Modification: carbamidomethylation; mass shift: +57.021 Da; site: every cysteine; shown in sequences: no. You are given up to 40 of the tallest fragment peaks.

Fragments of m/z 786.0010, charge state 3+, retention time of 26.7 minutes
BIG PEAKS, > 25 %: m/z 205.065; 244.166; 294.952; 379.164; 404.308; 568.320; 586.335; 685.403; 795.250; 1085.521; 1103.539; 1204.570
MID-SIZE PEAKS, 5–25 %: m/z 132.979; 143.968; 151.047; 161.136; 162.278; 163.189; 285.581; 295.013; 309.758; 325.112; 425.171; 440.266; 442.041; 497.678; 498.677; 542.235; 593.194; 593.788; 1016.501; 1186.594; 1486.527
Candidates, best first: {"M[Oxidation]GSDGESDQASATSSDEVQSPVR": "90%"}
Mods: oxidation on M1
Elemental formula: C90H146N28O44S
Calculated mass: 2354.9768 Da
Cleavages seen: 7 of 22
Source protein: Cyclin-dependent kinase 16 (CDK16, Q00536)
Position in protein: 76-98
Taxon: Homo sapiens
Neutral mass: 2354.981 Da
Peak identities:
* 205.065 = b2
* 440.266 = y4-H2O
* 568.320 = y5-H2O
* 586.335 = y5
* 593.194 = b6
* 593.788 = y11-H2O(2+)
* 685.403 = y6
* 795.250 = b8
* 1016.501 = y9
* 1085.521 = y10-H2O
* 1103.539 = y10

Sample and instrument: Source species: Homo sapiens. Peptides were produced with trypsin as the protease. MS2 fragmentation method: HCD.